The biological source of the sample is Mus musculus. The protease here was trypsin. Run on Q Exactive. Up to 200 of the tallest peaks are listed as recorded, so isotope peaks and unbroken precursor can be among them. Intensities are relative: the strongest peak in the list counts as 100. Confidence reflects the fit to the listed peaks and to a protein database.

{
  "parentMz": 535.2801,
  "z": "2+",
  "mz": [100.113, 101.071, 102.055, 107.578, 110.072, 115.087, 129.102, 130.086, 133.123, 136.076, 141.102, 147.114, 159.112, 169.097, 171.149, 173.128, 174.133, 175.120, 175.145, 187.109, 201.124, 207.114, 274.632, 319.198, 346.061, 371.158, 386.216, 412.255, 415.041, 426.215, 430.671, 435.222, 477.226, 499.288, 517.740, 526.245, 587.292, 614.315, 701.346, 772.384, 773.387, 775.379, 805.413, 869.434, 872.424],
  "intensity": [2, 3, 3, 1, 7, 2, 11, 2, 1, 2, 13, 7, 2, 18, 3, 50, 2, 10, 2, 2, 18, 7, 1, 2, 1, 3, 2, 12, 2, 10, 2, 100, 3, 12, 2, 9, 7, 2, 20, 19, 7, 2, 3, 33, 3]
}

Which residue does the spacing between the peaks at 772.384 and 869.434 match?
Here the gap is 97.050, a match for proline (P) with its residue mass of 97.053.

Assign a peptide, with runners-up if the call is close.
{"TVPASDSPPAK": 0.99}

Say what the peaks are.
147.114 = y1 | 412.255 = y4 | 499.288 = y5 | 614.315 = y6 | 701.346 = y7 | 772.384 = y8 | 869.434 = y9 | 435.222 = y9^2 | 201.124 = b2 | 129.102 = y1-18 | 130.086 = y1-17 | 426.215 = y9-18^2 | 173.128 = a2 | 141.102 = internal-PA-28 | 169.097 = internal-PA | 371.158 = internal-PASD | 174.133 = a2 13C | 773.387 = y8 13C

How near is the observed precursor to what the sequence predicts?
A theoretical m/z of 535.2798 puts the error at +0.5 ppm.

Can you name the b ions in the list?
b2.

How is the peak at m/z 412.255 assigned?
The peak at m/z 412.255 is the ion y4, which here means the last 4 residues (PPAK), charge 1+.

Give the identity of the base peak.
Assignment for m/z 435.222: y9^2, i.e. the last 9 residues (PASDSPPAK), charge 2+.